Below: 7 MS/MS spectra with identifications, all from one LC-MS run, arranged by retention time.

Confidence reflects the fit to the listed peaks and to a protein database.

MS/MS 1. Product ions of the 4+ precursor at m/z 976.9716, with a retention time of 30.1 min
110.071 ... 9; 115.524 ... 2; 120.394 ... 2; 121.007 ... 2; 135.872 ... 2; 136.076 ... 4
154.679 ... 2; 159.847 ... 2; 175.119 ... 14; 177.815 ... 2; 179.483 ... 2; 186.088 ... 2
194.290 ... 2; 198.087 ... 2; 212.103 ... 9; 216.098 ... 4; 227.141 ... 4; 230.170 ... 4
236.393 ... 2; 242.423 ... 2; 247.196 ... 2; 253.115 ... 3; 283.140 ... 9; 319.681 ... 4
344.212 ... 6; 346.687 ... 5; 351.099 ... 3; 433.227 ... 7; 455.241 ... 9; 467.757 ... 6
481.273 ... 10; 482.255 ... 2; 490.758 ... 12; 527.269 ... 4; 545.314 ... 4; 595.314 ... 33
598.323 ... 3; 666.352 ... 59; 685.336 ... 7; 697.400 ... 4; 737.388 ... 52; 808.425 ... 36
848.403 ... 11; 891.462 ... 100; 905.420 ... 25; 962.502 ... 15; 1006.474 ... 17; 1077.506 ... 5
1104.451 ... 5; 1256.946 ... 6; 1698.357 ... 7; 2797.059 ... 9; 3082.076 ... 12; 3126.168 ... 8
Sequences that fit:
* [TMT6plex]-NHNAAATAVNTLGQGQNHTTGTGGNPNATGYGTGGTHR, probability 90%
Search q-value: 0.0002; Observed mass: 3903.857 Da
Peak labels: 110.071 is immonium H, 136.076 is immonium Y, 175.119 is y1, 186.088 is internal NA, 198.087 is internal NT-H2O, 212.103 is internal NP, 216.098 is internal NT, 230.170 is intact tag, 283.140 is internal PNA, 344.212 is b1, 455.241 is b7(2+), 481.273 is b2, 490.758 is b8(2+), 527.269 is y5, 595.314 is b3, 666.352 is b4, 685.336 is y7, 737.388 is b5, 808.425 is b6, 848.403 is y8, 891.462 is b7-H2O, 905.420 is y9, 962.502 is b8-H2O, 1006.474 is y10, 1077.506 is y11

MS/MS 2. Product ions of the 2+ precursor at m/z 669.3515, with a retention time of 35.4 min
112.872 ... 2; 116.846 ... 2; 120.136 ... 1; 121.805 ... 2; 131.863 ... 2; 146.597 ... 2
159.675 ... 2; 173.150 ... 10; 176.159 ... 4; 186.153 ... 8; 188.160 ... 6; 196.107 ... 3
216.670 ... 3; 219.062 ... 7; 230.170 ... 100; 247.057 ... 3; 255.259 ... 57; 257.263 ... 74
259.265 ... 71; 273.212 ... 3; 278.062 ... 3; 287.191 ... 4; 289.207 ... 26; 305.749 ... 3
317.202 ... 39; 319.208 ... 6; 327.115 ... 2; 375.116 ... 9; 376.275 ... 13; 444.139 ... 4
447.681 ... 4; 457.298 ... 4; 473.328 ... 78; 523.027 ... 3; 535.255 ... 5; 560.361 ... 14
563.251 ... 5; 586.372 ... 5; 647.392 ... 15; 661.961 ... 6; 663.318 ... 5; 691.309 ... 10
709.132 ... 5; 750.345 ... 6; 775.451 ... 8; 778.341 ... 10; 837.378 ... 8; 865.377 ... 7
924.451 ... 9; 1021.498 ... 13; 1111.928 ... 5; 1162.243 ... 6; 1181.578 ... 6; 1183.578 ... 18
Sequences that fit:
* [+229.1629]-SPC[+45.9877]QSSPK[+229.1629], probability 90%
Observed mass: 1336.688 Da
Peak labels: 230.170 is intact tag, 289.207 is a1, 317.202 is b1, 375.116 is internal PC[+45.9877]Q, 376.275 is y1, 473.328 is y2, 535.255 is a3, 560.361 is y3, 563.251 is b3, 647.392 is y4, 663.318 is a4, 691.309 is b4, 750.345 is a5, 775.451 is y5, 778.341 is b5, 837.378 is a6, 865.377 is b6, 924.451 is y6, 1021.498 is y7

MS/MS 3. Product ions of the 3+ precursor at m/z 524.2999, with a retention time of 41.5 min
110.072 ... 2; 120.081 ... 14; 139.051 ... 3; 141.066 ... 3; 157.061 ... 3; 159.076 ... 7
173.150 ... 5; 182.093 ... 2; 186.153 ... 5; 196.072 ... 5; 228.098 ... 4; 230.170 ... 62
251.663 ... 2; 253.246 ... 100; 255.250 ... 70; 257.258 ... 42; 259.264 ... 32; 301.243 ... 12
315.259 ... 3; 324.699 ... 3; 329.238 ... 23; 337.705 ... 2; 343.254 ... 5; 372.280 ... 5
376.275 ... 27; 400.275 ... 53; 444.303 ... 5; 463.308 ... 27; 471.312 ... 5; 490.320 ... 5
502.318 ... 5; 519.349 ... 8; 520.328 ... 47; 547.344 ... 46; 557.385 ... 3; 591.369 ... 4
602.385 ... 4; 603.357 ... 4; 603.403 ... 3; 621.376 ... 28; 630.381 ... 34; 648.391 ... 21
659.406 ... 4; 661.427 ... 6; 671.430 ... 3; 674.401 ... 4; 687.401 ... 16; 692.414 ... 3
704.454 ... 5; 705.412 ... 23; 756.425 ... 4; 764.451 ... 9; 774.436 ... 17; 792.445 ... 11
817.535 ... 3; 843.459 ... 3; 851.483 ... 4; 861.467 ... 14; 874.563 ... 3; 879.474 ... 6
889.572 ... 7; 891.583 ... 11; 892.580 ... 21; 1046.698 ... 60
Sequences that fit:
* [TMT6plex]-VAFTGSSATGSK[TMT6plex], probability 99%
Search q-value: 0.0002; Observed mass: 1569.878 Da
Peak labels: 120.081 is immonium F, 141.066 is internal TG-H2O, 159.076 is internal TG, 230.170 is intact tag, 251.663 is y3-H2O(2+), 301.243 is a1, 329.238 is b1, 337.705 is y5-H2O(2+), 372.280 is a2, 376.275 is y1, 400.275 is b2, 463.308 is y2, 502.318 is y3-H2O, 519.349 is a3, 520.328 is y3, 547.344 is b3, 621.376 is y4, 630.381 is b4-H2O, 648.391 is b4, 674.401 is y5-H2O, 687.401 is b5-H2O, 692.414 is y5, 705.412 is b5, 764.451 is a6, 774.436 is b6-H2O, 792.445 is b6, 851.483 is a7, 861.467 is b7-H2O, 879.474 is b7

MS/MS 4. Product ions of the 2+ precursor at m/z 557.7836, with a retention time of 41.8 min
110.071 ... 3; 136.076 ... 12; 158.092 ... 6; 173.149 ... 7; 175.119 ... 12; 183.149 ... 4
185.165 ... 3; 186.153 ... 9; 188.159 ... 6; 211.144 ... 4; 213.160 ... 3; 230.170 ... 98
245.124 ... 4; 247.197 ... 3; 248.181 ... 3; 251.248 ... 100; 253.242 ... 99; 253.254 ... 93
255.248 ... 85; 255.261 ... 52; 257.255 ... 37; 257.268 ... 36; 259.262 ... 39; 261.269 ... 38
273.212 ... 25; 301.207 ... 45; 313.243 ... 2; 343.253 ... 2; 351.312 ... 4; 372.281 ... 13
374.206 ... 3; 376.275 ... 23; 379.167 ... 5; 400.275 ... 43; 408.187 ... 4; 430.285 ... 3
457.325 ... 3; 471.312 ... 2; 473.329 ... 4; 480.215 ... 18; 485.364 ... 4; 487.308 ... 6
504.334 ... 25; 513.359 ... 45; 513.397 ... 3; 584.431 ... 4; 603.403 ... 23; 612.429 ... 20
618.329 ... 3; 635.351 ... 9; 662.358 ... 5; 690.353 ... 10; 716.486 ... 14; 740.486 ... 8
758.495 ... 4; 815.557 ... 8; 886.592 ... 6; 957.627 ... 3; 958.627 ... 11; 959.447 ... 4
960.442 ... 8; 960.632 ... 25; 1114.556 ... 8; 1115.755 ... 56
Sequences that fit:
* [+229.1629]-C[+45.9877]TPIYSR, probability 90%
Observed mass: 1113.553 Da
Peak labels: 136.076 is immonium Y, 158.092 is y1-NH3, 175.119 is y1, 230.170 is intact tag, 245.124 is y2-NH3, 379.167 is b1, 408.187 is y3-NH3, 480.215 is b2, 618.329 is y5-NH3, 635.351 is y5, 662.358 is a4, 690.353 is b4, 1114.556 is precursor

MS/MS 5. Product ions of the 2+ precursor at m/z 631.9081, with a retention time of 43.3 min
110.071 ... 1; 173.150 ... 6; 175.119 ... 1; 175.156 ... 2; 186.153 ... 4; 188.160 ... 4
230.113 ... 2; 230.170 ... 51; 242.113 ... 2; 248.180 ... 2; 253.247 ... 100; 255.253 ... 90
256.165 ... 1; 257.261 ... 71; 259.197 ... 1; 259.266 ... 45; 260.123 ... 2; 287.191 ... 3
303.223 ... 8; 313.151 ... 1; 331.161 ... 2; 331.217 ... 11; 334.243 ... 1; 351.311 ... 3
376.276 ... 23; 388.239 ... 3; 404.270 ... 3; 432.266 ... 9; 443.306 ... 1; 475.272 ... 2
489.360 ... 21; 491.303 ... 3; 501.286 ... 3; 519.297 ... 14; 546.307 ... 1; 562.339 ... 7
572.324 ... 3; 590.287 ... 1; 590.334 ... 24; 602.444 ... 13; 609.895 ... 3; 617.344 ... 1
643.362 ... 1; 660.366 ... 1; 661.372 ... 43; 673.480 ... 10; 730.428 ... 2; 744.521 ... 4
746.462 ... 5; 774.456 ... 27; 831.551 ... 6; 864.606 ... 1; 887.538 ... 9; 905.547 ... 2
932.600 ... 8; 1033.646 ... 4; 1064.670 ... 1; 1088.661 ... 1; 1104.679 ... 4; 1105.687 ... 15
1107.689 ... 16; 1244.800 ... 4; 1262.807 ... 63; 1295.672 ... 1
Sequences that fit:
* [TMT6plex]-TTSAALLK[TMT6plex], probability 99%
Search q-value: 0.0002; Observed mass: 1261.802 Da
Peak labels: 230.113 is internal SAA, 230.170 is intact tag, 242.113 is internal TSA-H2O, 256.165 is internal AAL, 260.123 is internal TSA, 303.223 is a1, 331.161 is internal TSAA, 331.217 is b1, 376.276 is y1, 404.270 is a2, 432.266 is b2, 489.360 is y2, 491.303 is a3, 501.286 is b3-H2O, 519.297 is b3, 562.339 is a4, 572.324 is b4-H2O, 590.334 is b4, 602.444 is y3, 643.362 is b5-H2O, 661.372 is b5, 673.480 is y4, 744.521 is y5, 746.462 is a6, 774.456 is b6, 831.551 is y6, 887.538 is b7, 932.600 is y7, 1262.807 is precursor

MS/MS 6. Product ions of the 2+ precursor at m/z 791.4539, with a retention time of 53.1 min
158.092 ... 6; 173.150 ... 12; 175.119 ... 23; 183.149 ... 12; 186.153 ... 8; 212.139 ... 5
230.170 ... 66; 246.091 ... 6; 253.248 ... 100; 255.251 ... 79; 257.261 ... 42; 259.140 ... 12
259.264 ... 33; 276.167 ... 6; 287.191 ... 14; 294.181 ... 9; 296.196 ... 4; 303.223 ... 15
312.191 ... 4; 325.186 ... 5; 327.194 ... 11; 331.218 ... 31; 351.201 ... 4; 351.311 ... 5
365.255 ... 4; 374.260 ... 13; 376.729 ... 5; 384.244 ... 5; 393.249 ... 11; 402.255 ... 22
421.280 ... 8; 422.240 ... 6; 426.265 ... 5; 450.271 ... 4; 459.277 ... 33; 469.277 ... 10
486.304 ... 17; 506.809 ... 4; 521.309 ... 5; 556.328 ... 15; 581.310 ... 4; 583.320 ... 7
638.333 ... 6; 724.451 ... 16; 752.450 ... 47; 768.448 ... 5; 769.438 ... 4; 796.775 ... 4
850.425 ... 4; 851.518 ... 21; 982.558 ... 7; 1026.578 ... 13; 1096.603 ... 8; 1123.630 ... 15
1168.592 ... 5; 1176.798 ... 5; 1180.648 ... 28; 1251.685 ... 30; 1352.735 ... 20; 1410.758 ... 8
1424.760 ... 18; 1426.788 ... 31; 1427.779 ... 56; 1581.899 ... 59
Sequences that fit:
* [TMT6plex]-TAGPPVVMNPITR, probability 99%
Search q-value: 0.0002; Observed mass: 1580.893 Da
Peak labels: 158.092 is y1-NH3, 175.119 is y1, 230.170 is intact tag, 259.140 is y2-NH3, 276.167 is y2, 294.181 is internal PPV, 296.196 is internal PVV, 303.223 is a1, 312.191 is internal PIT, 325.186 is internal NPI, 331.218 is b1, 351.201 is internal GPPV, 374.260 is a2, 384.244 is b2-H2O, 393.249 is internal PPVV, 402.255 is b2, 459.277 is b3, 469.277 is y4-NH3, 486.304 is y4, 556.328 is b4, 583.320 is y5-NH3, 638.333 is internal PPVVMN, 724.451 is a6, 752.450 is b6, 851.518 is b7, 982.558 is b8, 1026.578 is y9, 1096.603 is b9, 1123.630 is y10, 1180.648 is y11, 1251.685 is y12, 1581.899 is precursor

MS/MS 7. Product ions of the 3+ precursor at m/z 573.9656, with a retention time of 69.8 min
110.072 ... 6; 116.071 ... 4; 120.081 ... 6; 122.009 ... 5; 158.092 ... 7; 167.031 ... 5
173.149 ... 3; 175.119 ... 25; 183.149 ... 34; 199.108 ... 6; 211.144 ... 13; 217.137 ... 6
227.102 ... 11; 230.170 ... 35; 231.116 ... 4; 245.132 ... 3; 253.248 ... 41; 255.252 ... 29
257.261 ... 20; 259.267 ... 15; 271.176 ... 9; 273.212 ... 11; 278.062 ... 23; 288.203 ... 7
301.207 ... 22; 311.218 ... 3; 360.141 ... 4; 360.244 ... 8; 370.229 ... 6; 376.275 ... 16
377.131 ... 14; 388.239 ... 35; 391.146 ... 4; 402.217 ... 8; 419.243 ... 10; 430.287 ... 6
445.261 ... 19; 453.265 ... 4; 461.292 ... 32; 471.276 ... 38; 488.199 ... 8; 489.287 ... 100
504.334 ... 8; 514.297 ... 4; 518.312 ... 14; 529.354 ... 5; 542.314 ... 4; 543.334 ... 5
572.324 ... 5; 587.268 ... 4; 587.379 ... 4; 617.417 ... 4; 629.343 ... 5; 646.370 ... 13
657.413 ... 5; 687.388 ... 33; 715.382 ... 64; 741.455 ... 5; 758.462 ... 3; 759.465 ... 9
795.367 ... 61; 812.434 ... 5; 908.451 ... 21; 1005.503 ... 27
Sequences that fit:
* [+229.1629]-ASTPEPLC[+45.9877]QVMLR, probability 90%
Observed mass: 1718.875 Da
Peak labels: 158.092 is y1-NH3, 175.119 is y1, 183.149 is internal PL-CO, 199.108 is internal TP, 211.144 is internal PL, 217.137 is internal ML-CO, 227.102 is internal PE, 230.170 is intact tag, 231.116 is internal VM, 245.132 is internal ML, 271.176 is y2-NH3, 273.212 is a1, 278.062 is internal C[+45.9877]Q, 288.203 is y2, 301.207 is b1, 360.141 is internal PLC[+45.9877], 360.244 is a2, 370.229 is b2-H2O, 377.131 is internal C[+45.9877]QV, 388.239 is b2, 391.146 is internal LC[+45.9877]Q, 402.217 is y3-NH3, 419.243 is y3, 461.292 is a3, 471.276 is b3-H2O, 488.199 is internal PLC[+45.9877]Q, 489.287 is b3, 518.312 is y4, 587.268 is internal PLC[+45.9877]QV, 629.343 is y5-NH3, 646.370 is y5, 687.388 is a5, 715.382 is b5, 795.367 is y6, 812.434 is b6, 908.451 is y7, 1005.503 is y8
Apparently also in the isolation window: [TMT6plex]-SIVGATLEVIQK[TMT6plex], charge 3, m/z 572.70; its peaks: 376.275 is y1, 430.287 is b2, 504.334 is y2, 529.354 is b3, 617.417 is y3, 657.413 is b5, 758.462 is b6

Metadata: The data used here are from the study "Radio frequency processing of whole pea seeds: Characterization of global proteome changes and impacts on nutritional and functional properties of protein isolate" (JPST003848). The analysed material came from Lathyrus oleraceus subsp. oleraceus. Recorded for this sample: material: seed protein isolate. Protease used: trypsin. The instrument was Q Exactive.